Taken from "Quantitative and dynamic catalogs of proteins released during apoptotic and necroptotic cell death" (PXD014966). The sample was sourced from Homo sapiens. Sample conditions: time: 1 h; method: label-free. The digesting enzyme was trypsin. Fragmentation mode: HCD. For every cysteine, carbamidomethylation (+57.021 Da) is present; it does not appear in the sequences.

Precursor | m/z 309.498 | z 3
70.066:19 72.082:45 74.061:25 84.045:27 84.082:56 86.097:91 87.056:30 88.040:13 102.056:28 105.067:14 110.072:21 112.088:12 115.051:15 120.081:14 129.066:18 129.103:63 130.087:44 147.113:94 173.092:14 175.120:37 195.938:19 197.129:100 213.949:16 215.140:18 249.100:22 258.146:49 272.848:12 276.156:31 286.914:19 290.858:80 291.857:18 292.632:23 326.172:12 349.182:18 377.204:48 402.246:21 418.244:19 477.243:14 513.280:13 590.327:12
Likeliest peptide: TAHNAREK
Probability: 0.85
Elemental formula: C37H63N15O13; Calculated monoisotopic mass: 925.4730 Da; Backbone bonds with an ion: 3 of 7; Stretches of unproven order: T1-A2, H3-R6
Peak identities: {"y1+ +K": 147.113, "y1++": 74.061, "y2+ +E": 276.156, "b2+ +TA": 173.092, "b6++": 326.172, "y1-H2O+": 129.103, "y1-NH3+": 130.087, "y2-H2O+": 258.146, "immonium E-H2O": 84.045, "immonium K-NH3": 84.082, "immonium N": 87.056, "immonium E": 102.056, "immonium H": 110.072, "immonium R-NH3": 112.088}